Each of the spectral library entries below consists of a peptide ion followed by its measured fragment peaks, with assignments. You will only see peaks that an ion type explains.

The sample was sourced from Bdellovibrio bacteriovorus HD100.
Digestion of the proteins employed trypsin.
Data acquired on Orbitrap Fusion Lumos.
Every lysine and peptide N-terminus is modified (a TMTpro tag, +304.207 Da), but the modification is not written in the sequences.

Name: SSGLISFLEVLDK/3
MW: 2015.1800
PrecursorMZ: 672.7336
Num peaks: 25
120.080 52 imm F
201.123 10 internal-IS
207.112 6 internal-SF-28
215.139 4 internal-LE-28
235.108 8 internal-SF
243.133 17 internal-LE
305.213 5 cleaved tag
348.190 5 internal-ISF
390.202 5 internal-FLE
392.245 4 b1
451.319 58 y1
536.300 26 b3
566.346 100 y2
621.388 6 a4
649.383 88 b4
679.430 67 y3
734.474 7 a5
762.468 40 b5
778.496 21 y4
831.487 83 b6-18
849.498 56 b6
907.541 19 y5
978.558 15 b7-18
996.567 26 b7
1109.650 6 b8
Match probability: 99%

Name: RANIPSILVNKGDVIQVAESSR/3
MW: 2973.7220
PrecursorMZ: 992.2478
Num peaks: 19
305.212 13 cleaved tag
349.183 22 y3
461.317 11 b1
549.262 20 y5
585.369 21 b8^2+
634.904 14 b9^2+
648.327 12 y6
845.459 11 y13-17^2+
853.976 9 y13^2+
889.476 15 y8
986.573 100 p-17^3+
988.540 51 y9
994.095 59 b13^2+
1043.638 23 b14^2+
1100.179 11 b15^2+
1103.570 13 y10
1160.590 19 y11
1164.210 17 b16^2+
1169.727 11 b8
Match probability: 99%

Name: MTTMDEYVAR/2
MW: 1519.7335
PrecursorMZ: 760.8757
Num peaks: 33
175.119 27 y1
229.129 7 y2-17
245.076 5 internal-DE
246.156 8 y2
293.113 3 internal-EY
305.214 8 cleaved tag
328.197 5 y3-17
345.223 4 y3
376.116 2 internal-MDE
408.138 2 internal-DEY
408.260 10 a1
436.255 21 b1
449.169 3 internal-TTMD
491.261 3 y4-17
508.287 36 y4
537.305 7 b2
610.354 2 a3
619.319 5 y5-18
620.341 3 b3-18
637.329 100 y5
638.344 14 b3
735.328 3 y6-17
751.866 8 p-18^2+
752.351 7 y6
769.390 10 b4
883.395 8 y7
884.415 34 b5
984.445 12 y8
1013.459 41 b6
1085.490 26 y9
1148.521 5 a7
1176.525 17 b7
1275.593 5 b8
Match probability: 99%

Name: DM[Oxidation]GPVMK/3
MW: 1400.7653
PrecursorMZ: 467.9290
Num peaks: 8
305.214 40 cleaved tag
420.241 29 b1
451.319 54 y1
560.299 29 b3-64
567.278 11 b2
582.360 57 y2
624.299 100 b3
681.428 13 y3
Match probability: 99%

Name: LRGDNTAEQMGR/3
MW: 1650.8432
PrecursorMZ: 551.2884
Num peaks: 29
215.114 16 y2-17
305.214 11 cleaved tag
346.154 14 y3-17
363.180 20 y3
373.727 100 b4^2+
390.304 9 a1
418.299 30 b1
422.235 7 b5-17^2+
430.750 11 b5^2+
474.212 13 y4-17
481.272 14 b6^2+
491.239 55 y4
516.790 22 b7^2+
545.284 15 p-18^3+
545.614 20 p-17^3+
581.312 70 b8^2+
602.270 10 y5-18
609.268 7 y11-17^2+
614.393 9 b3-17
620.280 48 y5
645.342 55 b9^2+
691.318 47 y6
843.461 11 b5-17
889.382 19 y8-17
906.409 88 y8
1021.436 10 y9
1078.458 49 y10
1161.618 9 b8
1217.534 19 y11-17
Match probability: 99%